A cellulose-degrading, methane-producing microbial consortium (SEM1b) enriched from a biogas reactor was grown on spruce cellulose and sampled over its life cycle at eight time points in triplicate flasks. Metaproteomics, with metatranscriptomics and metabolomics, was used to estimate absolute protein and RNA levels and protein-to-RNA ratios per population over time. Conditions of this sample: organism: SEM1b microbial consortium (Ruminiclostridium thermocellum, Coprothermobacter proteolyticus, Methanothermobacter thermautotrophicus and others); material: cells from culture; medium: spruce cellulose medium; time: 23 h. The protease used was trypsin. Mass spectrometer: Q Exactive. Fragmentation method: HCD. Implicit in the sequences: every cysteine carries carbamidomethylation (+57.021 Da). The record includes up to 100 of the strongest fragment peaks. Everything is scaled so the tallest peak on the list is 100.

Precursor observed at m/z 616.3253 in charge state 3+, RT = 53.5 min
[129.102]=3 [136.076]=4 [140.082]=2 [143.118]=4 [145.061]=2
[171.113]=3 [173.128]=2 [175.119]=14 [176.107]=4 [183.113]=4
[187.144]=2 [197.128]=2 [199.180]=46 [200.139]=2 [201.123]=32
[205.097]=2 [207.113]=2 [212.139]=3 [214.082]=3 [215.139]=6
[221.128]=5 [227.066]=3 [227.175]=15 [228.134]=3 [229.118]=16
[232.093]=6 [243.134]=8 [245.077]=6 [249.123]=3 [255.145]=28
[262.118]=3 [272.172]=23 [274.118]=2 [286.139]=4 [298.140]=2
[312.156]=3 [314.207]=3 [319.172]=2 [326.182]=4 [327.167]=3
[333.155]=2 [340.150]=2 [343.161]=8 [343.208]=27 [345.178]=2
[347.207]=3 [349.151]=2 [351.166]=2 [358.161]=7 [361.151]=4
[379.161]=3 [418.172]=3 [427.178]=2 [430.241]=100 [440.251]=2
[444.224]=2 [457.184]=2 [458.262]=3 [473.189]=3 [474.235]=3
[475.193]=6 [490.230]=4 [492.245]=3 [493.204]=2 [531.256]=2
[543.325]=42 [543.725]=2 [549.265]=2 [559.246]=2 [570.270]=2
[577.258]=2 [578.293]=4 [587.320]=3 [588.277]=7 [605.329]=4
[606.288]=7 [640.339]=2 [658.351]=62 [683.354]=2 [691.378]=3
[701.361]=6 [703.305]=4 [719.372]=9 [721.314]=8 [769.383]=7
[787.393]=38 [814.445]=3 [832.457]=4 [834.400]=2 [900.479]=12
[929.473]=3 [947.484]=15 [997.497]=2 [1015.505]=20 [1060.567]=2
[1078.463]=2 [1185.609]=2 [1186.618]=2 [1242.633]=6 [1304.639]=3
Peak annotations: 143.118 is internal-GI-CO; 145.061 is internal-SG; 171.113 is internal-GI; 173.128 is internal-IS-CO; 175.119 is y1; 183.113 is internal-IS-H2O; 199.180 is a2; 201.123 is internal-IS; 205.097 is internal-FG; 207.113 is y4-NH3(2+); 214.082 is internal-SGS-H2O; 215.139 is internal-LE-CO; 227.066 is internal-ED-H2O; 227.175 is b2; 228.134 is internal-GGI; 229.118 is internal-IN[Deamidated]; 232.093 is internal-SGS; 243.134 is internal-LE; 245.077 is internal-ED; 255.145 is y2-NH3; 262.118 is internal-FGG; 272.172 is y2; 286.139 is internal-GIN[Deamidated]; 314.207 is b3; 326.182 is y3-NH3; 340.150 is internal-N[Deamidated]LE-H2O; 343.161 is internal-GGIN[Deamidated]; 343.208 is y3; 345.178 is internal-ISGS; 349.151 is internal-GSFG; 358.161 is internal-N[Deamidated]LE; 379.161 is internal-SGSF; 430.241 is y4; 440.251 is b5-H2O; 458.262 is b5; 473.189 is internal-N[Deamidated]LED; 543.325 is y5; 587.320 is b6-H2O; 605.329 is b6; 640.339 is y6-H2O; 658.351 is y6; 691.378 is a8; 701.361 is b8-H2O; 719.372 is b8; 769.383 is y7-H2O; 787.393 is y7; 814.445 is b9-H2O; 832.457 is b9; 900.479 is y8; 929.473 is b10-H2O; 947.484 is b10; 997.497 is y9-H2O; 1015.505 is y9; 1060.567 is b11; 1185.609 is y11; 1186.618 is y11+i; 1242.633 is y12; 1304.639 is b13
Call: LISGSFGGIN[Deamidated]LEDISAPR, probability 0.80 or LLSGSFGGIN[Deamidated]LEDISAPR, probability 0.20
Observed mass: 1845.954 Da